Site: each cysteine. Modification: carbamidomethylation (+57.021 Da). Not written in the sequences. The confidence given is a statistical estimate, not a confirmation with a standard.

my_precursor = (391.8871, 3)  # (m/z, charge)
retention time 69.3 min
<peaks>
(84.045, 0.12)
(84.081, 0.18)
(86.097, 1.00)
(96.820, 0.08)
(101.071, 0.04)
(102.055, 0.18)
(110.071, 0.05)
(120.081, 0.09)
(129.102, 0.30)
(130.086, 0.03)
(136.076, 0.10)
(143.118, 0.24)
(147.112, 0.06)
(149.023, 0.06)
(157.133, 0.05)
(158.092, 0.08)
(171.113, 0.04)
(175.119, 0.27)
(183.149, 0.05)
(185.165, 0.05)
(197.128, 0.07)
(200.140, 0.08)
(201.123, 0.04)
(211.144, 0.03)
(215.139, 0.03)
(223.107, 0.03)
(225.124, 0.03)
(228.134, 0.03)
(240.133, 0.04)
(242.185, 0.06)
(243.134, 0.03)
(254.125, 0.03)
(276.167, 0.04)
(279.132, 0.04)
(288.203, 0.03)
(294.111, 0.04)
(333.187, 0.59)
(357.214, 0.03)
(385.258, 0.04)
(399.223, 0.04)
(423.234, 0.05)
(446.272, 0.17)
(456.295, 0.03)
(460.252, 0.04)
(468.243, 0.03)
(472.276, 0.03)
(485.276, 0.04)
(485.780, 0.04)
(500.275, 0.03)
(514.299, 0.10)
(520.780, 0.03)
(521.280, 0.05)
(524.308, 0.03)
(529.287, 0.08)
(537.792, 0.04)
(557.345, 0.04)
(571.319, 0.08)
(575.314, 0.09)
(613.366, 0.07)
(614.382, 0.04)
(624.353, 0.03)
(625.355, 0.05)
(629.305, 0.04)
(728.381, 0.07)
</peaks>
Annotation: 84.045 -> immonium E-H2O, 84.081 -> immonium K-NH3, 86.097 -> immonium L/I, 102.055 -> immonium E, 143.118 -> internal IG-CO, 158.092 -> y1-NH3, 171.113 -> internal IG, 175.119 -> y1, 211.144 -> b2-NH3, 215.139 -> internal EL-CO, 225.124 -> internal EL-H2O, 243.134 -> internal EL, 276.167 -> y2, 333.187 -> y3, 357.214 -> b3, 446.272 -> y4, 500.275 -> b9²⁺, 537.792 -> y9²⁺, 575.314 -> y5, 728.381 -> b6
Top candidate: VKELEEIGTR [firm]
PTMs: none; Theoretical neutral mass: 1172.6401 Da; Backbone bonds with an ion: 7 of 9; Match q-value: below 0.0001; Precursor neutral mass: 1172.639 Da; Order not shown by the fragments: K2-E3, L4-E5

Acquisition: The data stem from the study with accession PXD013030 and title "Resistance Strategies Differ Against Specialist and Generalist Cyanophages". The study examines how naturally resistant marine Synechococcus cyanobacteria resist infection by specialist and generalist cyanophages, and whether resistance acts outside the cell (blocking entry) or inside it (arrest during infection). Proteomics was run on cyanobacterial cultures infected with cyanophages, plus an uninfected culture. Digestion enzyme: trypsin. Instrument = Q Exactive; fragmentation = HCD.